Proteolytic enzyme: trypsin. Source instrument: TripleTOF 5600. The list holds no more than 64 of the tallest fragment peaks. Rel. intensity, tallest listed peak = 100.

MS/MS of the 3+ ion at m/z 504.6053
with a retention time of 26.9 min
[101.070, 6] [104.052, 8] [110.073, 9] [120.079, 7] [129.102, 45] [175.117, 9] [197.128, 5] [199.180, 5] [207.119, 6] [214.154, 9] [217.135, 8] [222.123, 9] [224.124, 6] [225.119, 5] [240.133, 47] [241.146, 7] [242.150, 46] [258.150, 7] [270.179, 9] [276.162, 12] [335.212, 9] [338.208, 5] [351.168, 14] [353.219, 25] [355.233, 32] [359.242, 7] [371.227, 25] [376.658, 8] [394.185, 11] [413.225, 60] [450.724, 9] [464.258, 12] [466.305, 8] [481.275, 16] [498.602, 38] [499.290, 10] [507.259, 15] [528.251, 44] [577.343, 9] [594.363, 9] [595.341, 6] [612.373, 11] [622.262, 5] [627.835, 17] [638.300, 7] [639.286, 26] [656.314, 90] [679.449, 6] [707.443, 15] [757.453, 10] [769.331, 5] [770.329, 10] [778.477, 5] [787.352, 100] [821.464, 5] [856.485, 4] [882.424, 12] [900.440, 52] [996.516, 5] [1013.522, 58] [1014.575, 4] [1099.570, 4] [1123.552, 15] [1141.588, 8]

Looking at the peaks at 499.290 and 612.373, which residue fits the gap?
Peak-to-peak difference 113.083; matches leucine or isoleucine (L/I), residue mass 113.084.

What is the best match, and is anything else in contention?
EKLQLLMQDHTR
Match probability: 99%

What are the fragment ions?
y1: 175.117
y2: 276.162
y3: 413.225
y3²⁺: 207.119
y4: 528.251
y5: 656.314
y6: 787.352
y6²⁺: 394.185
y7: 900.440
y7²⁺: 450.724
y8: 1013.522
y8²⁺: 507.259
y9: 1141.588
y10²⁺: 627.835
b3: 371.227
b4: 499.290
b5: 612.373
b7: 856.485
b9: 1099.570
y5-H2O: 638.300
y5-NH3: 639.286
y6-H2O: 769.331
y6-NH3: 770.329
y7-H2O: 882.424
y9-H2O: 1123.552
b2-H2O: 240.133
b3-H2O: 353.219
b4-H2O: 481.275
b4-H2O²⁺: 241.146
b5-H2O: 594.363
b5-NH3: 595.341
b6-H2O: 707.443
prec-H2O³⁺: 498.602
int. LQ-CO: 214.154
int. LQ: 242.150
int. LQL: 355.233
imm Q: 101.070
imm M: 104.052
imm H: 110.073